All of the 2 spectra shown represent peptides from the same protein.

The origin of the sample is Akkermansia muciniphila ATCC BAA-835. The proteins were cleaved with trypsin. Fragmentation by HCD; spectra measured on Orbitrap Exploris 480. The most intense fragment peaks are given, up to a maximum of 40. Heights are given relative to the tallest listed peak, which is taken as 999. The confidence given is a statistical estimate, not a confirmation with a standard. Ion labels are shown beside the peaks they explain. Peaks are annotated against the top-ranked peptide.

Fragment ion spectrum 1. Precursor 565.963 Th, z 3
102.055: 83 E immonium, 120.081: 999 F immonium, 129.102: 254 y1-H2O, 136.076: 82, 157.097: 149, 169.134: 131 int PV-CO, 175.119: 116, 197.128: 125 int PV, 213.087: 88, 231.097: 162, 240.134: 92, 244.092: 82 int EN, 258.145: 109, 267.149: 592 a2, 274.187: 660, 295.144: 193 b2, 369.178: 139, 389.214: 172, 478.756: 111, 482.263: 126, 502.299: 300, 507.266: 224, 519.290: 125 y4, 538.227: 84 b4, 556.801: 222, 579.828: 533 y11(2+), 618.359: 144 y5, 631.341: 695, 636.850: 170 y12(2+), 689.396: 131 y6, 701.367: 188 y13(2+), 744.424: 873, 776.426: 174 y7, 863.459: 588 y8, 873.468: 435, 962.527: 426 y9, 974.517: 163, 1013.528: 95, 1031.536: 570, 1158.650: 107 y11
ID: FFENPVVSSAVESRK
P(correct): 99%
Likely also present: VGTELEIDVR (2+, m/z 565.81): b2 157.097, y1 175.119, b3 258.145, y2 274.187, y3 389.214, y4 502.299, y5 631.341, y6 744.424, y7 873.468, y8 974.517, y9 1031.536

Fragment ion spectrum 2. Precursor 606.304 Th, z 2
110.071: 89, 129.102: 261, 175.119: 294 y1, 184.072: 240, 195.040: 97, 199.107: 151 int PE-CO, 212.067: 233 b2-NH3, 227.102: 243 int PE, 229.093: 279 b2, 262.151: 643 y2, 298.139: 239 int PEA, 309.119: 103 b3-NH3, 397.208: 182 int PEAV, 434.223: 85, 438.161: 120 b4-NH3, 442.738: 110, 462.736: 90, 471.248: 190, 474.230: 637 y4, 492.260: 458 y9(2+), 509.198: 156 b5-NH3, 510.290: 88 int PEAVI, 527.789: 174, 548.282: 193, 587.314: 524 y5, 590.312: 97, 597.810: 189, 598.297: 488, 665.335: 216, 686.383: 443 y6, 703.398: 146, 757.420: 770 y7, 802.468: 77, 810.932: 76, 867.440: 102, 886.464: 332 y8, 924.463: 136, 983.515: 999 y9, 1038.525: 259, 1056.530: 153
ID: NNPEAVIPDSR
P(correct): 99%

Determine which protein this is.
Tetratricopeptide repeat protein (Amuc_0543, B2UP11).

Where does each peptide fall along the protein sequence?
FFENPVVSSAVESRK (254-268), NNPEAVIPDSR (269-279).

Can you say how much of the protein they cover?
Of 340 residues, they cover 26 (8%).